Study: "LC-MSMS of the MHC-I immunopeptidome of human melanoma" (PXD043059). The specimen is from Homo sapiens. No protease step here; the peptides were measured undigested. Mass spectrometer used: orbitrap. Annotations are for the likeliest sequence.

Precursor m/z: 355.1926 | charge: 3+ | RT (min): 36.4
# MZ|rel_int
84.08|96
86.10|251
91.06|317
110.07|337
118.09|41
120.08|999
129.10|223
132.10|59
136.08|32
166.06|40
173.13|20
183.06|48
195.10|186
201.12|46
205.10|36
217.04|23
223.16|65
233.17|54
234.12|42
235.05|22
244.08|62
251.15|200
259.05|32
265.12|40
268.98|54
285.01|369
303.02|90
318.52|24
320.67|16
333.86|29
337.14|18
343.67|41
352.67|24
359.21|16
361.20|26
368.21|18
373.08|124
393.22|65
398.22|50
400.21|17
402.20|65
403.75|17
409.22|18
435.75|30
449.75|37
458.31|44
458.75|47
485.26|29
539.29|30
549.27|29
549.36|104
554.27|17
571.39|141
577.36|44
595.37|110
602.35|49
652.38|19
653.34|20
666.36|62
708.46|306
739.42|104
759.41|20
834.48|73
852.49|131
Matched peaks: y1 at 118.09 | y2 at 265.12 | y3 at 393.22 | y6 at 666.36 | y7++ at 402.20 | y8++ at 458.75 | b3 at 398.22 | y2-CH4SO at 201.12 | y7-CH4SO at 739.42 | y8-CH4SO at 852.49 | y8-H2O++ at 449.75 | b4-H2O++ at 234.12 | b5-H2O at 554.27 | b6-H2O at 653.34 | a2 at 233.17 | precursor-CH4SO+++ at 333.86 | imm. K-NH3 at 84.08 | imm. L/I at 86.10 | imm. H at 110.07 | imm. F at 120.08
Rank 1: FLHSSVKM(+15.99)V, probability 99%
Chemical formula: C48H78N12O13S; Calculated monoisotopic mass: 1062.5532 Da; Intensity explained: 44%; Protein match: SCY1-like protein 2 (SCYL2, Q6P3W7); Residues: 167-175; Order not shown by the fragments: S4-V6